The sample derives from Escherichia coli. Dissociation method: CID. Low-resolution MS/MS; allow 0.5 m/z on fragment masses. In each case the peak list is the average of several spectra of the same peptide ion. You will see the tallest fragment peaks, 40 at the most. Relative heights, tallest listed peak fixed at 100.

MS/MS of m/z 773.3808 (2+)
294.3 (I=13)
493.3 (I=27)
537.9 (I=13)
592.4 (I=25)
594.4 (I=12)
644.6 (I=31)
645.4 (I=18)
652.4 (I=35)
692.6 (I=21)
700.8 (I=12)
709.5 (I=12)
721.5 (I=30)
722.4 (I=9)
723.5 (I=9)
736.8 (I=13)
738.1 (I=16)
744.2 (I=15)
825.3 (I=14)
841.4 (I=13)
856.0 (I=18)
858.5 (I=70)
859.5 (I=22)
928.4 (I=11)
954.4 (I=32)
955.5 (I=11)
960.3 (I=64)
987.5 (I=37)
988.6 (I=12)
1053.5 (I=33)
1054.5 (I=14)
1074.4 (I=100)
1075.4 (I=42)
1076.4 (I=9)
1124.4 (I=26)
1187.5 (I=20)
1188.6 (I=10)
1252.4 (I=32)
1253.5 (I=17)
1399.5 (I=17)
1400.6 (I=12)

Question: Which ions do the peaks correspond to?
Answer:
| m/z | ion |
|---|---|
| 294.3 | y2 +FK |
| 493.3 | y4 +AQ |
| 592.4 | y5 +V |
| 721.5 | y6 +E |
| 858.5 | y7 +H |
| 987.5 | y8 +E |
| 1074.4 | y9 +S |
| 537.9 | y9 2+ |
| 1187.5 | y10 +L |
| 594.4 | y10 2+ |
| 644.6 | y11 2+ +T |
| 709.5 | y12 2+ +E |
| 738.1 | y13 2+ +G |
| 825.3 | b8 |
| 954.4 | b9 +E |
| 1053.5 | b10 +V |
| 1124.4 | b11 +A |
| 1252.4 | b12 +Q |
| 1399.5 | b13 +F |
| 841.4 | y7-NH3 |
| 722.4 | y6 13C |
| 859.5 | y7 13C |
| 955.5 | b9 13C |
| 988.6 | y8 13C |
| 1054.5 | b10 13C |
| 1075.4 | y9 13C |
| 1188.6 | y10 13C |
| 1253.5 | b12 13C |
| 1400.6 | b13 13C |

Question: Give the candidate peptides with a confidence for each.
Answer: {"AGETLSEHEVAQFK": "very strong, 99%"}

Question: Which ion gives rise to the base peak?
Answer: Ion y9 is the peak at m/z 1074.4: the last 9 residues (SEHEVAQFK), charge 1+.